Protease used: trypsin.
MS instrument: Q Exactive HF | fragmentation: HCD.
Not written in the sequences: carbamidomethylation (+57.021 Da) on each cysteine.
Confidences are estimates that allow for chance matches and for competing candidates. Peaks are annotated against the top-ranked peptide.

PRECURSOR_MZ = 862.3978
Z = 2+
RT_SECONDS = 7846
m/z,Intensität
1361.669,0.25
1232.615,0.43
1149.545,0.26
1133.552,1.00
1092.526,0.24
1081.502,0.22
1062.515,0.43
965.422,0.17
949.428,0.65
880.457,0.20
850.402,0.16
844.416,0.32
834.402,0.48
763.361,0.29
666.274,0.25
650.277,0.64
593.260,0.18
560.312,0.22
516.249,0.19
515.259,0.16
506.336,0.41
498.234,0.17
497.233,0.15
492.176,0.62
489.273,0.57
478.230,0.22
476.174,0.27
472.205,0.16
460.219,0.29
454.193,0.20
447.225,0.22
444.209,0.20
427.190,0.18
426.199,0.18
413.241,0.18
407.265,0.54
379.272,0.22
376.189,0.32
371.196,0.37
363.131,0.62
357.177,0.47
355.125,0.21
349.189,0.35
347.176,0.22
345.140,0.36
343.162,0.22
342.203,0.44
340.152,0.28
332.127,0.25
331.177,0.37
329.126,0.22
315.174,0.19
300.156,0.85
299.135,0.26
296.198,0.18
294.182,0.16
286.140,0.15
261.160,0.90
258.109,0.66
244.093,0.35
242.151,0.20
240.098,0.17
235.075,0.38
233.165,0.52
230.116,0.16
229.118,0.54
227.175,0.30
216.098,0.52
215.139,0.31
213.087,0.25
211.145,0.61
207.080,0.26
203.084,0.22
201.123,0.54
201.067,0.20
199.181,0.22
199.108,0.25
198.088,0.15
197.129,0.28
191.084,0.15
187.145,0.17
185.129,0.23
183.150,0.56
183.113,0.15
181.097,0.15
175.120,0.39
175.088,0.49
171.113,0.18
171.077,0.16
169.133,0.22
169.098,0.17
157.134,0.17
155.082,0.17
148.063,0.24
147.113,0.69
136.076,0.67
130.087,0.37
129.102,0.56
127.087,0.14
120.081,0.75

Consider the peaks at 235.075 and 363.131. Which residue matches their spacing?
The two peaks differ by 128.056; this matches glutamine (Q), residue mass 128.059.

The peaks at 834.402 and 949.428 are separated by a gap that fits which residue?
The match is aspartate (D): gap 115.026, residue mass 115.027.

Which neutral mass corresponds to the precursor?
Neutral mass: 1722.781 Da; formula: (m/z − 1.00728) × 2.

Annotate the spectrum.
147.113: y1; 349.189: y2; 478.230: y3; 593.260: y4; 650.277: y5; 763.361: y6; 834.402: y7; 949.428: y8; 1062.515: y9; 1133.552: y10; 1232.615: y11; 1361.669: y12; 235.075: b2; 363.131: b3; 492.176: b4; 129.102: y1-H2O; 130.087: y1-NH3; 331.177: y2-H2O; 460.219: y3-H2O; 171.077: b2-CH4SO; 299.135: b3-CH4SO; 207.080: a2; 242.151: int(ALG); 286.140: int(LGD); 300.156: int(EVA); 345.140: int(SQE); 357.177: int(QEV); 371.196: int(AIDA); 413.241: int(EVAI); 444.209: int(SQEV)

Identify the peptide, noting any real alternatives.
M[Oxidation]SQEVAIDALGDEW[Oxidation]K
Chance of being right: 0.90